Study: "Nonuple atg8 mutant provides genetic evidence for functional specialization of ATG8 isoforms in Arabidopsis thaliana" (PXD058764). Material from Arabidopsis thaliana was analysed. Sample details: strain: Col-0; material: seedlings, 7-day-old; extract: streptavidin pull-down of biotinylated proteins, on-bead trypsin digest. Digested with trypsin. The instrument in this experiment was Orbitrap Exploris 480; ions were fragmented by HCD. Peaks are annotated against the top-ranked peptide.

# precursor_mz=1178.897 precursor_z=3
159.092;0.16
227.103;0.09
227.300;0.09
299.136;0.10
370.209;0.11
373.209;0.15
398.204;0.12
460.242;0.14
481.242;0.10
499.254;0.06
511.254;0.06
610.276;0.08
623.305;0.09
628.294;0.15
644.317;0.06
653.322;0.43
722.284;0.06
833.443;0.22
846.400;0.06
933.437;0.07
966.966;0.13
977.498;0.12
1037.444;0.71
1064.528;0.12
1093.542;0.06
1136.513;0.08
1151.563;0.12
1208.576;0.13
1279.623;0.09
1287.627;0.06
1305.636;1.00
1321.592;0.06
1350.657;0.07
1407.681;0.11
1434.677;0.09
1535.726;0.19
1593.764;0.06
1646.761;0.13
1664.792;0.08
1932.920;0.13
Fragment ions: y9 1037.444, y15 1646.761, y10 1136.513, y6 722.284, y12 1321.592
Match: ITTEASAGVETTPAPVFSEPEVNAVPFASDEDEK (confidence 60%)